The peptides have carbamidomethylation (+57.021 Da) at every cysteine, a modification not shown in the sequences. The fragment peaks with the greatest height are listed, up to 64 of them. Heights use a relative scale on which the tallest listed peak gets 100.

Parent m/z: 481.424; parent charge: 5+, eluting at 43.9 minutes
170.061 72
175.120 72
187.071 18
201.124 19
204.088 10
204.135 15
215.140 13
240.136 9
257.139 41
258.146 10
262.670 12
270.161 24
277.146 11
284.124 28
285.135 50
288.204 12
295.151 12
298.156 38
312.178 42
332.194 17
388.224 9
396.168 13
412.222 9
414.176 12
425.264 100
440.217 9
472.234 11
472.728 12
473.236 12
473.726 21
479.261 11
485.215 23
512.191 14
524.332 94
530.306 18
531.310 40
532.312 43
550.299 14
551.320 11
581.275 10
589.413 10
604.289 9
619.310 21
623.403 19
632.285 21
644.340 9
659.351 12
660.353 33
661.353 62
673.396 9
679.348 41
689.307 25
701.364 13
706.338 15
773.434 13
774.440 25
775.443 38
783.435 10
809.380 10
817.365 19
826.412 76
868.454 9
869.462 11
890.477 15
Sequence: WKPGEPNDSHNNEDCVVIHR [90%]
Elemental formula: C101H151N33O34S | Monoisotopic mass: 2402.0822 Da | Cleavages seen: 6 of 19 | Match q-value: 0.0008 | Protein: Multi-binding protein (BmMBP, Q0KKW8) | Residues: 119-138 | Stretches of unproven order: W1-D14
Peak assignments:
170.061 72 ?
175.120 72 y1
187.071 18 ?
201.124 19 ?
204.088 10 ?
204.135 15 ?
215.140 13 ?
240.136 9 ?
257.139 41 ?
258.146 10 ?
262.670 12 y4++
270.161 24 ?
277.146 11 ?
284.124 28 internal PGE
285.135 50 ?
288.204 12 ?
295.151 12 y2-NH3
298.156 38 b2-NH3
312.178 42 y2
332.194 17 ?
388.224 9 ?
396.168 13 ?
412.222 9 internal KPGE
414.176 12 ?
425.264 100 y3
440.217 9 ?
472.234 11 ?
472.728 12 ?
473.236 12 ?
473.726 21 ?
479.261 11 ?
485.215 23 ?
512.191 14 ?
524.332 94 y4
530.306 18 ?
531.310 40 ?
532.312 43 ?
550.299 14 ?
551.320 11 ?
581.275 10 b5-NH3
589.413 10 ?
604.289 9 ?
619.310 21 ?
623.403 19 y5
632.285 21 ?
644.340 9 ?
659.351 12 ?
660.353 33 ?
661.353 62 ?
673.396 9 ?
679.348 41 ?
689.307 25 ?
701.364 13 ?
706.338 15 ?
773.434 13 ?
774.440 25 ?
775.443 38 ?
783.435 10 y6
809.380 10 ?
817.365 19 ?
826.412 76 ?
868.454 9 ?
869.462 11 ?
890.477 15 ?

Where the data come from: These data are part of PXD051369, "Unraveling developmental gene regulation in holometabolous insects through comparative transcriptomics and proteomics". The specimen is from Bombyx mori. Conditions of this sample: material: whole animal; time: pupa, day 3 post-pupation; stage: pupa. Digest: trypsin. Fragmentation by HCD; spectra measured on Orbitrap Exploris 480.